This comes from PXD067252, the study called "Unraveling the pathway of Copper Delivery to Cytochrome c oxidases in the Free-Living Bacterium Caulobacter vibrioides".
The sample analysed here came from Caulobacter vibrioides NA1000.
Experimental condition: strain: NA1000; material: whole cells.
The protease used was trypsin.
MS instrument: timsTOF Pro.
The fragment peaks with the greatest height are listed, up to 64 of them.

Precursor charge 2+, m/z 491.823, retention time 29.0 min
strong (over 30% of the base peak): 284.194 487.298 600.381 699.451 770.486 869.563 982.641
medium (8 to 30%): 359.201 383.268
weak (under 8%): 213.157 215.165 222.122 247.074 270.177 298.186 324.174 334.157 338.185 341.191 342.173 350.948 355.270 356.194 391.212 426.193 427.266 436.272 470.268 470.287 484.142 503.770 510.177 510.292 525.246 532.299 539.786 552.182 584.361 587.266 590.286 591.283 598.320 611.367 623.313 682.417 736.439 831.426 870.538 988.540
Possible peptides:
* IVAVIKPSR, 99%
Modified residues: none | Chemical formula: C45H83N13O11 | Explained intensity: 88% | Bonds covered: 6 of 8 | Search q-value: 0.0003 | Taxon: Caulobacter vibrioides | Cleavage: one end was not made by the enzyme | Residues the ladder does not order: P7-R9
Assignments:
- b2, 213.157
- b3, 284.194
- y3-H2O, 341.191
- y3-NH3, 342.173
- a4, 355.270
- y3, 359.201
- b4, 383.268
- y4-NH3, 470.268
- y4, 487.298
- y5, 600.381
- y6-NH3, 682.417
- y6, 699.451
- y7, 770.486
- y8, 869.563
- precursor, 982.641